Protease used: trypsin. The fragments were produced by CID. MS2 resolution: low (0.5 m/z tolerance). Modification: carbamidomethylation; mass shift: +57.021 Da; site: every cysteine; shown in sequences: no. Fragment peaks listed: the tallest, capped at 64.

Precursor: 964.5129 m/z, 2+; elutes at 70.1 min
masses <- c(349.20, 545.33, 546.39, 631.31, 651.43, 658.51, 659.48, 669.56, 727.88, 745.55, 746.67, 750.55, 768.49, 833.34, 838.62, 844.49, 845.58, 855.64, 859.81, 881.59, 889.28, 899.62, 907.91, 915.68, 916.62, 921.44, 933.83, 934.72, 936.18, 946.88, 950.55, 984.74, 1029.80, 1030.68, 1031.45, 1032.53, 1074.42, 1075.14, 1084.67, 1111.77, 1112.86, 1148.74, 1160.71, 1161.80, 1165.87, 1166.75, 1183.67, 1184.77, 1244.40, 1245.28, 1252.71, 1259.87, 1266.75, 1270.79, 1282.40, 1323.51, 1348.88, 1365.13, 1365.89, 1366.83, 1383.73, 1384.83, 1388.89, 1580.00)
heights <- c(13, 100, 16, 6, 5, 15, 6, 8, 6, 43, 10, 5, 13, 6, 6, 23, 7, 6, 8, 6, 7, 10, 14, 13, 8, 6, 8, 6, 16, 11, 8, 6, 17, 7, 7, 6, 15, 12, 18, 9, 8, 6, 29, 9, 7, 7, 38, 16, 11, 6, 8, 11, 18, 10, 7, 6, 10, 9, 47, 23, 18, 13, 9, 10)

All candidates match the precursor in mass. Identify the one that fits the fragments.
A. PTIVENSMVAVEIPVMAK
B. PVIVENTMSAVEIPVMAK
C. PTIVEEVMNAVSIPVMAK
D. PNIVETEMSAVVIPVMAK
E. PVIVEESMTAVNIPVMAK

C, which is PTIVEEVMNAVSIPVMAK. How many b and y ions match? 8 for A, 7 for B, 18 for C, 7 for D and 8 for E.

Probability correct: 99%
Assignments: 349.20 = y3, 545.33 = y5, 546.39 = y5 M+1, 651.43 = b6-H2O, 658.51 = y6, 659.48 = y6 M+1, 669.56 = b6, 745.55 = y7, 746.67 = y7 M+1, 750.55 = b7-H2O, 768.49 = b7, 844.49 = y8, 845.58 = y8 M+1, 881.59 = b8-H2O, 899.62 = b8, 915.68 = y9, 916.62 = y9 M+1, 1029.80 = y10, 1030.68 = y10 M+1, 1084.67 = b10, 1160.71 = y11, 1161.80 = y11 M+1, 1165.87 = b11-H2O, 1166.75 = b11-NH3, 1183.67 = b11, 1184.77 = b11 M+1, 1252.71 = b12-H2O, 1259.87 = y12, 1270.79 = b12, 1365.89 = b13-H2O, 1383.73 = b13, 1384.83 = b13 M+1, 1388.89 = y13, 1580.00 = b15